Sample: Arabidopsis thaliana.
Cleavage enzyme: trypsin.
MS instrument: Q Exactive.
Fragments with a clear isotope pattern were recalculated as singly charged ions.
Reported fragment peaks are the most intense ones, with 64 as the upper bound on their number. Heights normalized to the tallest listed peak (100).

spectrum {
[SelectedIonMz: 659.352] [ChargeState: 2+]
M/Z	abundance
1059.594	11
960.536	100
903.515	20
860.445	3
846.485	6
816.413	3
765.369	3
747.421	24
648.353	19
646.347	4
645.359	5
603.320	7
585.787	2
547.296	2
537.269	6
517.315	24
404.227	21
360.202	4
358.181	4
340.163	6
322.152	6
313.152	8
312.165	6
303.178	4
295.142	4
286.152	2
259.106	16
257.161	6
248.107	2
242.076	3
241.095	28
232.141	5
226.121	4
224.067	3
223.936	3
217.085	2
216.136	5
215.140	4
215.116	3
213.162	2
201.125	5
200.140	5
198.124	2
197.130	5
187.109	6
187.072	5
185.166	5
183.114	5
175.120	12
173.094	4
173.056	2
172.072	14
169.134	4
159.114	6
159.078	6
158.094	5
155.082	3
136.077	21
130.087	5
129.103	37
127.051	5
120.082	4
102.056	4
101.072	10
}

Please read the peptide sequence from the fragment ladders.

In neutral form, the 2+ precursor at m/z 659.352 has a mass of 1316.689 Da.

y series | from C-terminus | start H2O + H+ (19.018):
y1 175.120: +156.102 = R
y? 547.296: +372.176 = a mass that would fit W + W
y? 648.353: +101.057 = T
y? 747.421: +99.068 = V
y? 846.485: +99.064 = V
y? 903.515: +57.030 = G
y? 960.536: +57.021 = G
y? 1059.594: +99.058 = V
Remaining mass between the last y ion and MH+: 258.10 = a mass that would fit E + E

b ions, from the N-terminus, starting at a proton (1.007):
b2 172.072: +171.065 = a gap that could be G + N
b3 259.106: +87.034 = S

Combined: <gap 171.065>SVGGVVT<gap 372.176>R. These steps give only the mass of each gap.

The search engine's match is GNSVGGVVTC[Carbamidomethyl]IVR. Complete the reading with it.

- GN: calculated 171.064, observed 171.065
- C[Carbamidomethyl]IV: calculated 372.183, observed 372.176
Whole peptide: calculated 1316.687 Da, measured 1316.689.

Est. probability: 0.99
Peaks accounted for: 158.094: y1-17, 159.114: internal SV-28, 172.072: b2, 175.120: y1, 183.114: internal VT-18, 185.166: internal IV-28, 187.109: internal SV, 201.125: internal VT, 213.162: internal IV, 241.095: b3-18, 242.076: b3-17, 257.161: y2-17, 259.106: b3, 340.163: b4-18, 547.296: y4, 648.353: y5, 747.421: y6, 846.485: y7, 903.515: y8, 960.536: y9, 1059.594: y10